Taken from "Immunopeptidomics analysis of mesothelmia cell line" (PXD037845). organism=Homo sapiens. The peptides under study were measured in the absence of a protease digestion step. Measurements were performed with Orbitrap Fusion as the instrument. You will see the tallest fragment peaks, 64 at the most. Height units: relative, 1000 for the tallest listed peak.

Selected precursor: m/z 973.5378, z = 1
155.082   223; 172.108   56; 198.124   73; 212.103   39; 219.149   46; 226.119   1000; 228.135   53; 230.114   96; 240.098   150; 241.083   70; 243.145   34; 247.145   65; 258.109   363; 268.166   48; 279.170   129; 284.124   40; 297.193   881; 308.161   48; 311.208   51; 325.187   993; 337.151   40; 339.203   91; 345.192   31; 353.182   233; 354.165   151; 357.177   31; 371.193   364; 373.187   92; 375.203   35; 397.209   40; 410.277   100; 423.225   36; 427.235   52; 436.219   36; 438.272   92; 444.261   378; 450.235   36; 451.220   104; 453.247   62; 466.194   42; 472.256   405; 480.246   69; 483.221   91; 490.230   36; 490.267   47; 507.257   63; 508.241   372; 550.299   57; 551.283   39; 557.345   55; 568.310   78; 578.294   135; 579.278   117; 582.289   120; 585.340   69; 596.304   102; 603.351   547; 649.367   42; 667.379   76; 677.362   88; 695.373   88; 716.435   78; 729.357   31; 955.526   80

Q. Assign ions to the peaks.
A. y(2) at 279.170; y(6) at 603.351; y(7) at 716.435; b(2) at 258.109; b(3) at 371.193; b(6) at 596.304; b(7) at 695.373; b(4)-H2O at 450.235; b(4)-NH3 at 451.220; b(5)-H2O at 507.257; b(5)-NH3 at 508.241; b(6)-H2O at 578.294; b(6)-NH3 at 579.278; b(7)-H2O at 677.362; a(2) at 230.114; a(6) at 568.310; a(7) at 667.379; precursor-H2O at 955.526; internal-PGA at 226.119; internal-GAV at 228.135; internal-LPG at 268.166; internal-PGAV at 325.187; internal-LPGA at 339.203; internal-GAVF at 375.203; internal-ELPG at 397.209; internal-PGAVF at 472.256

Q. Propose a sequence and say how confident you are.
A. QELPGAVFI, 0.99

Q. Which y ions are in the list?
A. y2, y6 and y7.